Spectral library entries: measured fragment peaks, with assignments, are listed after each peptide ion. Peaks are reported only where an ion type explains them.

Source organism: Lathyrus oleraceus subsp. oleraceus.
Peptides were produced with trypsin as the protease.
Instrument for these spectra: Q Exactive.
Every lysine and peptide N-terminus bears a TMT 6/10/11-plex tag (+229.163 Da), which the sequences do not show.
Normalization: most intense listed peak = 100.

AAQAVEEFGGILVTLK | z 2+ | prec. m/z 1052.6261
120.081|23 = F immonium
200.103|5 = internal AQ
228.134|9 = internal GGI
230.170|100 = whole tag
273.212|19 = a1
301.207|44 = b1
372.244|39 = b2
376.275|55 = y1
472.309|12 = a3
489.360|28 = y2
500.303|71 = b3
543.346|15 = a4
571.340|63 = b4
590.407|39 = y3
642.413|11 = a5
670.408|37 = b5
689.476|22 = y4
771.457|5 = a6
799.453|32 = b6
802.562|11 = y5
900.498|7 = a7
928.492|34 = b7
1075.558|5 = b8
1132.585|6 = b9
1189.604|21 = b10
1302.694|6 = b11
ID confidence: very strong, 99%

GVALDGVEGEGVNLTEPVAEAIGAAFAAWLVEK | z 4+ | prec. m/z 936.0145
120.081|16 = F immonium
157.097|7 = internal GV
159.091|32 = W immonium
169.133|21 = internal PV-CO
187.072|26 = internal EG
197.129|21 = internal PV
200.139|7 = internal NL-CO
201.088|16 = internal AE
219.113|6 = internal AF
228.134|10 = internal NL
229.118|6 = internal LD
230.170|37 = whole tag
244.093|11 = internal GEG
268.166|21 = internal PVA
271.140|9 = internal GVN
272.125|17 = internal DGV
287.192|6 = b1
358.265|7 = a2
376.275|71 = y1
386.260|14 = b2
397.208|19 = internal EPVA
457.298|26 = b3
468.245|25 = internal PVAEA
487.309|6 = y2-H2O
505.318|71 = y2
570.382|30 = b4
581.331|6 = internal PVAEAI
604.387|96 = y3
685.409|77 = b5
717.471|52 = y4
742.430|100 = b6
813.504|20 = a7
841.498|100 = b7
903.552|35 = y5
970.542|72 = b8
974.587|25 = y6
1027.562|24 = b9
1045.626|15 = y7
1128.611|7 = a10
1156.610|31 = b10
1192.688|10 = y8
1213.627|43 = b11
1263.736|14 = y9
1312.693|15 = b12
1391.783|10 = y11
1426.748|7 = b13
1539.823|21 = b14
1751.895|7 = b16-H2O
ID confidence: very strong, 99%

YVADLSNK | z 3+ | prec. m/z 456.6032
136.076|2 = Y immonium
187.072|2 = internal AD
201.123|6 = internal LS
230.170|74 = whole tag
365.239|12 = a1
376.276|51 = y1
393.233|43 = b1
464.307|8 = a2
473.292|11 = y2-NH3
490.320|28 = y2
492.302|39 = b2
559.340|2 = y3-H2O
560.325|3 = y3-NH3
563.340|19 = b3
577.350|25 = y3
678.366|100 = b4
791.450|3 = b5
ID confidence: very strong, 99%